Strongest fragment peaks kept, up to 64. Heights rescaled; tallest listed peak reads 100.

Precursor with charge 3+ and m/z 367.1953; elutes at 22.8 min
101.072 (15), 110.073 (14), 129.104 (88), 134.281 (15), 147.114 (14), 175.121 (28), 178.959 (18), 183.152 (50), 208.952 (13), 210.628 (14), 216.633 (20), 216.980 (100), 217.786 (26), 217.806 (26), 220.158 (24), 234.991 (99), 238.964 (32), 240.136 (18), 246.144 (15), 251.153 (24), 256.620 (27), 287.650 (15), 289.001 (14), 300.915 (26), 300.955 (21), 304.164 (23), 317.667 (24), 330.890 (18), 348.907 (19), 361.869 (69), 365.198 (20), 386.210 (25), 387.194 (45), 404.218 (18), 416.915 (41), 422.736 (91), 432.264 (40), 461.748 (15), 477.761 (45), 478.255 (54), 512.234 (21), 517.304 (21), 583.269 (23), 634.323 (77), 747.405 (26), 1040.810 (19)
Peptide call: IHNM[+15.9949]AIQEK
Conf.: 0.99
Modified residues: oxidation on M4; Chemical formula: C46H78N14O15S; Error: +13.5 ppm; Backbone bonds with an ion: 6 of 8; Protein match: Aspartate--tRNA ligase (aspS, A0ABM9V1R7)
Annotation: 101.07: Imm-Q, 110.07: Imm-H, 129.10: y1-H2O, 147.11: y1, 251.15: b2, 256.62: b4^2, 365.20: b3, 386.21: y3-H2O, 387.19: y3-NH3, 404.22: y3, 512.23: b4, 517.30: y4, 583.27: b5

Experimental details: Conditions of this sample: material: bacterial cells; medium: meat simulation medium; time: exponential growth phase. The digest was prepared with trypsin. Instrument used: Q Exactive HF-X. Fragmentation used: HCD.